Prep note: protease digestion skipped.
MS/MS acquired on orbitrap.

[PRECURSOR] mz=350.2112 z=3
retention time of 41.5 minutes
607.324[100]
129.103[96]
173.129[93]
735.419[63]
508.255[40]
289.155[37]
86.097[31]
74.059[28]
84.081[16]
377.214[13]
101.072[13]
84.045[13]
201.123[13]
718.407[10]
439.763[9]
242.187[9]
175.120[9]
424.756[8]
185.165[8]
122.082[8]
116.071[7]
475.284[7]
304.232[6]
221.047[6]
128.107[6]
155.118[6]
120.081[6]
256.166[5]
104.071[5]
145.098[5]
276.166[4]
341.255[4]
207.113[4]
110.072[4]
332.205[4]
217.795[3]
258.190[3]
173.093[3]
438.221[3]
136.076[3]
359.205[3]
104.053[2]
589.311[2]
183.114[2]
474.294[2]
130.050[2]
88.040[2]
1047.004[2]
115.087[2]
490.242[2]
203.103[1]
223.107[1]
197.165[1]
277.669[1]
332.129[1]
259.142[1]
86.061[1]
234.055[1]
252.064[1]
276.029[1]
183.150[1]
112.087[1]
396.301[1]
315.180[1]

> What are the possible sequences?
TVIKVMTTR (99%)

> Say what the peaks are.
y1+ 175.12 | y2+ 276.17 | y3+ 377.21 | y4+ 508.26 | y5+ 607.32 | y6+ 735.42 | y7++ 424.76 | y8++ 474.29 | b2+ 201.12 | y2-NH3+ 259.14 | y3-H2O+ 359.21 | y4-H2O+ 490.24 | y5-H2O+ 589.31 | b2-H2O+ 183.11 | a1+ 74.06 | a2+ 173.13 | int. TT 203.10 | int. IK 242.19 | int. VIK 341.26 | immonium K-NH3 84.08 | immonium L/I 86.10 | immonium M 104.05 | immonium R-NH3 112.09

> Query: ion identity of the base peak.
The peak at m/z 607.324 belongs to y5+, i.e. the last 5 residues (VMTTR), charge 1+.

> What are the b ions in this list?
b2.